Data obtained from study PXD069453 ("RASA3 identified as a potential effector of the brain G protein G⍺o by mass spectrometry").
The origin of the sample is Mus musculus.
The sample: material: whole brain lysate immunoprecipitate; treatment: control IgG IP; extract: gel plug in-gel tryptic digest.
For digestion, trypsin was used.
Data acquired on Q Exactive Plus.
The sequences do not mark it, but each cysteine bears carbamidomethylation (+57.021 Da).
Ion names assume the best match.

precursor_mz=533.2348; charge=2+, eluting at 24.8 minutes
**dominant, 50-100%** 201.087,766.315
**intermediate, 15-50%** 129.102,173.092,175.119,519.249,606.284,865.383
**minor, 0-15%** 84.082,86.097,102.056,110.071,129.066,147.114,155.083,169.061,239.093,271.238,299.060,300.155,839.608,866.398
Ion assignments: 175.12 = y1+, 519.25 = y5+, 606.28 = y6+, 766.32 = y7+, 865.38 = y8+, 201.09 = b2+, 300.16 = b3+, 173.09 = a2+, 102.06 = Imm-E
Match: AEVCSGTGER
Match probability: 99%
Alternatives: nothing close
Modified residues: only the fixed ones
Share of listed intensity explained: 80%
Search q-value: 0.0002
Neutral mass: 1064.455 Da
Order taken from the database: A1-E2, G6-E9